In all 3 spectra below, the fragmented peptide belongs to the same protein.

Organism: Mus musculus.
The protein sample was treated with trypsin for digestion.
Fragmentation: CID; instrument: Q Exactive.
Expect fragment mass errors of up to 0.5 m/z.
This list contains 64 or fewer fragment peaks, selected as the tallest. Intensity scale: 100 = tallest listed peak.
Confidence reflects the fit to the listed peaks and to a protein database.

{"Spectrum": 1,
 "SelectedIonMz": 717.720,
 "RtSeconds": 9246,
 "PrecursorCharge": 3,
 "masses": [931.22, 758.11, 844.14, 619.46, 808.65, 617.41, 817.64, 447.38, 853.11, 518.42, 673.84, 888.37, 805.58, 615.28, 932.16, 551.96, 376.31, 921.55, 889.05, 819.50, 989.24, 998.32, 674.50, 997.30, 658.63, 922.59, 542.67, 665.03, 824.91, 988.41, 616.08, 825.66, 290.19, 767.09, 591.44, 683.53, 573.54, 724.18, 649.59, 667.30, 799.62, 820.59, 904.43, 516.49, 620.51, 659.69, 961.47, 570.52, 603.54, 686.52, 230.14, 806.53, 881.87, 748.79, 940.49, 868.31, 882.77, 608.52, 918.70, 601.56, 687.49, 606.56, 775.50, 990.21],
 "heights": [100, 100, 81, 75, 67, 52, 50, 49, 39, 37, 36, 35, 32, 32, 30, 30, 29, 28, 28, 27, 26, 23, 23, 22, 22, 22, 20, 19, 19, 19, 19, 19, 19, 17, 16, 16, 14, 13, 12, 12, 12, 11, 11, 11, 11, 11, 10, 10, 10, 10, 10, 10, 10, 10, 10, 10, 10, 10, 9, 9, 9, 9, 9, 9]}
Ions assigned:
376.31 → y1
447.38 → y2
518.42 → y3
619.46 → y4
805.58 → y6
918.70 → y7
819.50 → b5
551.96 → b8²⁺
617.41 → b9²⁺
673.84 → b10²⁺
767.09 → b12²⁺
817.64 → b13²⁺
853.11 → b14²⁺
888.37 → b15²⁺
608.52 → b9-H2O²⁺
665.03 → b10-H2O²⁺
758.11 → b12-H2O²⁺
808.65 → b13-H2O²⁺
844.14 → b14-H2O²⁺
620.51 → y4 13C
806.53 → y6 13C
820.59 → b5 13C
Best hit: [TMT6plex]-TSYHTPADMLSVTAAK[TMT6plex] 99%

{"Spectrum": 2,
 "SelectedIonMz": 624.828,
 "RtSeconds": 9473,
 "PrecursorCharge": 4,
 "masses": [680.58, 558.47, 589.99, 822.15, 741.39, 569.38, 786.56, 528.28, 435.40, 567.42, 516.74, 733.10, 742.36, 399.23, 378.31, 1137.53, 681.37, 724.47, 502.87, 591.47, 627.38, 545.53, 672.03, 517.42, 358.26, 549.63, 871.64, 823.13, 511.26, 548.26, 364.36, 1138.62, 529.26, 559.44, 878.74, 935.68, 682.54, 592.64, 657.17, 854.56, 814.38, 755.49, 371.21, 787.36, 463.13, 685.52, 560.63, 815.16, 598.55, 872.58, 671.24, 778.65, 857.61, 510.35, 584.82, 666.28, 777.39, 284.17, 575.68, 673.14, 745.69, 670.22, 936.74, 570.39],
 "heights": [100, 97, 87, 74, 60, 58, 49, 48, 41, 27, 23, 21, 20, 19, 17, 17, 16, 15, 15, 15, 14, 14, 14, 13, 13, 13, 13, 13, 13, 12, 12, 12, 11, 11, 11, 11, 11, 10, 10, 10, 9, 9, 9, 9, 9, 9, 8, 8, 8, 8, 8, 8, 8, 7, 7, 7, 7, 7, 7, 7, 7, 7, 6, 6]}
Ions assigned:
399.23 → y3
528.28 → y4
627.38 → y5
741.39 → y6
371.21 → y6²⁺
854.56 → y7
1137.53 → y10
569.38 → y10²⁺
733.10 → y13²⁺
814.38 → y14²⁺
871.64 → y15²⁺
358.26 → b1
755.49 → b4
378.31 → b4²⁺
435.40 → b5²⁺
516.74 → b6²⁺
567.42 → b7²⁺
680.58 → b9²⁺
786.56 → b11²⁺
822.15 → b12²⁺
878.74 → b13²⁺
935.68 → b14²⁺
510.35 → y4-H2O
511.26 → y4-NH3
777.39 → b11-H2O²⁺
529.26 → y4 13C
742.36 → y6 13C
1138.62 → y10 13C
Best hit: [TMT6plex]-QPYHNYTLLPDALNVEHSR 99%

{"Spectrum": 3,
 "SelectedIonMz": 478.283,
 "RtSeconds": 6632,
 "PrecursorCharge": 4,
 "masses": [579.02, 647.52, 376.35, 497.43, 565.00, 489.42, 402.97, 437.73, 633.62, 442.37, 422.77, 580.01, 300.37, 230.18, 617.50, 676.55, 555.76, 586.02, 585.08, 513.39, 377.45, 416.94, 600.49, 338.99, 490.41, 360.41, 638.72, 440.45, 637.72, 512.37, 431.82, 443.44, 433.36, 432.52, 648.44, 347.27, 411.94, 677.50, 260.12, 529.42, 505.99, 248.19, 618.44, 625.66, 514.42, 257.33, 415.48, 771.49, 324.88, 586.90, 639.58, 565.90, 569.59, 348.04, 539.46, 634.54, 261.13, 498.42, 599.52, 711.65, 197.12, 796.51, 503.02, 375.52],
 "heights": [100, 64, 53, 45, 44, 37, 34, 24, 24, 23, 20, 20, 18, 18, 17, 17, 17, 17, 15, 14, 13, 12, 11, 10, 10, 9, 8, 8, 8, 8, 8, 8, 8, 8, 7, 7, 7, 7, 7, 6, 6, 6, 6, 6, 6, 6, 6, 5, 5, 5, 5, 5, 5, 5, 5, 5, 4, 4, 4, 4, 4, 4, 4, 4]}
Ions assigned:
376.35 → y1
489.42 → y2
617.50 → y3
440.45 → b3²⁺
497.43 → b4²⁺
579.02 → b5²⁺
647.52 → b6²⁺
600.49 → y3-NH3
377.45 → y1 13C
490.41 → y2 13C
618.44 → y3 13C
Best hit: [TMT6plex]-YK[TMT6plex]ENYHQIK[TMT6plex] 99%

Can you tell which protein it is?
Nebulin (Neb, A0A571BF58).